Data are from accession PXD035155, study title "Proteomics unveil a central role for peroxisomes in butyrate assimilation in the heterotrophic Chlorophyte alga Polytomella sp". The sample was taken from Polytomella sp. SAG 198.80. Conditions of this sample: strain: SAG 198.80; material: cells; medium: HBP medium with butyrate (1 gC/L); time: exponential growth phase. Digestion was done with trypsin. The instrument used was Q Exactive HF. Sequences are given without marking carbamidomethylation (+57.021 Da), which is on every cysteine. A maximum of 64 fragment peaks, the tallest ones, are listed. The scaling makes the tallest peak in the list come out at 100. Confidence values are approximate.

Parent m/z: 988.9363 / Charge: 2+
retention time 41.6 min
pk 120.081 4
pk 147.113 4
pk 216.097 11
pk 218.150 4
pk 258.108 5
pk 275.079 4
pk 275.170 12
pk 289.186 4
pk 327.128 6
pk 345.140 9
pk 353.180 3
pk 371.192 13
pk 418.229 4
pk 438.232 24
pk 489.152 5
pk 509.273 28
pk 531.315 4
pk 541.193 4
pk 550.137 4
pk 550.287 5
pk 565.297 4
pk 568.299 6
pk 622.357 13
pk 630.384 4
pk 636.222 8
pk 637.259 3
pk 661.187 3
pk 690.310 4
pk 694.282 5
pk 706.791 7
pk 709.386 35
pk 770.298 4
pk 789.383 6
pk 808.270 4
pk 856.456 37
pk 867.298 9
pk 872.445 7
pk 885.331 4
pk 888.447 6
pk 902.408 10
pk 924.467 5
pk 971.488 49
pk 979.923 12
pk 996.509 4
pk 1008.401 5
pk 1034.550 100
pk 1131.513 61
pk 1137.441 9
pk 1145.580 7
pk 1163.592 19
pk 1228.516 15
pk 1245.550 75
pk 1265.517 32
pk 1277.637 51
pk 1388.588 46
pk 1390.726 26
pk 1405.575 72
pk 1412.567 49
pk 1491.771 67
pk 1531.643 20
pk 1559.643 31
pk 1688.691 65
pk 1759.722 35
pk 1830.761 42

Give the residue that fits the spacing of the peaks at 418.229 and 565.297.
The residue matching the gap of 147.068 is phenylalanine (F), residue mass 147.068.

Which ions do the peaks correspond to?
y1+	147.11
y2+	218.15
y3+	289.19
y4+	418.23
y5+	565.30
y15++	902.41
b8+	1008.40
b9+	1137.44
b10+	1265.52
b11+	1412.57
b11++	706.79
b12+	1559.64
b13+	1688.69
b14+	1759.72
b15+	1830.76
a12+	1531.64
precursor-H2O++	979.92
F immonium	120.08

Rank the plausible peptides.
#1 (ac)-MFGEESEREQFFEAAK | 99%

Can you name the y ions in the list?
y1, y2, y3, y4, y5 and y15.

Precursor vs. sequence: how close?
The error is -2.1 ppm, given a calculated m/z of 988.9384.